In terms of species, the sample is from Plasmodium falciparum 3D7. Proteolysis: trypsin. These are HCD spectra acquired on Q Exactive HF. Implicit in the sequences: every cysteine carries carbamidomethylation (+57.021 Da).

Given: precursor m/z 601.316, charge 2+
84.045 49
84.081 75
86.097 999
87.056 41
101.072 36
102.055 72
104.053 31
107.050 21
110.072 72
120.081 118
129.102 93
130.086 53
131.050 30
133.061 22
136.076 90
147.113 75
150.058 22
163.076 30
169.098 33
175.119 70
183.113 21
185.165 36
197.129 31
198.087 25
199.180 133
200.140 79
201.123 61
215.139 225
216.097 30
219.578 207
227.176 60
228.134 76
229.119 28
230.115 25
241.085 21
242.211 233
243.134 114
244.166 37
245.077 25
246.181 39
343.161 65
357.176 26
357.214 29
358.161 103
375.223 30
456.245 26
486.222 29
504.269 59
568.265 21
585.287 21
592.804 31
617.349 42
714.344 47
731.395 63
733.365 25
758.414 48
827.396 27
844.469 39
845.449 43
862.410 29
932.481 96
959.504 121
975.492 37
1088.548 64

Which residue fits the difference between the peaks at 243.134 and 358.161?
Gap: 115.027 | Match: aspartate (D) | Residue mass: 115.027

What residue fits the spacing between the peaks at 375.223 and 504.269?
Gap of 129.046 observed, consistent with residue mass 129.043 for glutamate (E).

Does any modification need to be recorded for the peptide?
No modification to report.

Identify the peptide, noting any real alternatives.
IEDINLEEVK
Est. probability: 0.90
Other candidates: none

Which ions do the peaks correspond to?
147.113 [y1] | 246.181 [y2] | 375.223 [y3] | 504.269 [y4] | 617.349 [y5] | 731.395 [y6] | 844.469 [y7] | 959.504 [y8] | 1088.548 [y9] | 243.134 [b2] | 358.161 [b3] | 585.287 [b5] | 129.102 [y1-H2O] | 130.086 [y1-NH3] | 357.214 [y3-H2O] | 568.265 [b5-NH3] | 215.139 [a2] | 592.804 [parent-NH3 2+] | 200.140 [IN-CO internal] | 201.123 [DI-CO internal] | 228.134 [IN internal] | 229.119 [DI internal] | 245.077 [ED internal] | 343.161 [DIN internal] | 357.176 [NLE internal] | 456.245 [DINL internal] | 486.222 [NLEE internal] | 84.045 [Imm-E-H2O] | 84.081 [Imm-K-NH3] | 86.097 [Imm-L/I] | 87.056 [Imm-N] | 102.055 [Imm-E]

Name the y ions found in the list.
y1, y2, y3, y4, y5, y6, y7, y8 and y9.

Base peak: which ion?
m/z 86.097 is Imm-L/I: the immonium ion of leucine or isoleucine.

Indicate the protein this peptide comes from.
Surface protein P113 (P113, Q8ILP3), residues 407 to 416.

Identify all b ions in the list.
b2, b3 and b5.